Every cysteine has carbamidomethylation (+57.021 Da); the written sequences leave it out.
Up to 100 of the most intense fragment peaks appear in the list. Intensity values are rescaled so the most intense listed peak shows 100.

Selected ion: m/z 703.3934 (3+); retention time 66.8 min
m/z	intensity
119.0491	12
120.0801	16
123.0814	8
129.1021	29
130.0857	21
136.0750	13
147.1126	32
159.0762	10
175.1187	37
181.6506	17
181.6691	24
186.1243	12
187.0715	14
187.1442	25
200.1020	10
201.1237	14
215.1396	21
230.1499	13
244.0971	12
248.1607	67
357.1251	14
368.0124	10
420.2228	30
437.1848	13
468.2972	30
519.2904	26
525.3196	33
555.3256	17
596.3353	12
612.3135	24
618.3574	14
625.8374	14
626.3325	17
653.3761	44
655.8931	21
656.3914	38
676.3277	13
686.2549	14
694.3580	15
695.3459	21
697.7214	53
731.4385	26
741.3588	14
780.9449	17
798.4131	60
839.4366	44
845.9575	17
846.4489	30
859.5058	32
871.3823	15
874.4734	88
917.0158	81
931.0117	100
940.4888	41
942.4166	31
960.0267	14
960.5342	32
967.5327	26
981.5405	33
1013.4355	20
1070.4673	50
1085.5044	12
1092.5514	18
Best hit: RVVAEGGEPAAGRPVLMGITK, 0.90
Modified residues: none | Chemical formula: C91H158N28O27S | Calculated mass: 2107.1572 Da | Precursor error: +0.6 ppm | Explained intensity: 38% | Cleavages seen: 7 of 20 | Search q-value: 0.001 | Source protein: DNA-directed RNA polymerase subunit beta' (rpoC, P9WGY7) | Species: Mycobacterium tuberculosis | Order not shown by the fragments: R1-E5, G6-E8, P9-R13, P14-M17
Peak identities: {"120.0801": "b(2)-NH3^2", "129.1021": "y(1)-H2O", "130.0857": "y(1)-NH3", "147.1126": "y(1)", "200.1020": "int(AAG)", "201.1237": "y(4)-NH3^2", "230.1499": "y(2)-H2O", "248.1607": "y(2)", "555.3256": "b(5)", "625.8374": "b(13)^2", "655.8931": "y(13)^2", "697.7214": "p-NH3^3", "798.4131": "b(8)", "845.9575": "b(17)^2", "874.4734": "b(18)^2", "931.0117": "b(19)^2", "967.5327": "y(20)-H2O^2", "981.5405": "b(20)^2"}

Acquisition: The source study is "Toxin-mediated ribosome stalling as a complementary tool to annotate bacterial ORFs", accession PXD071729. Species sampled: Mycobacterium tuberculosis H37Rv. Protease used: trypsin. The peptides were measured on Orbitrap Eclipse.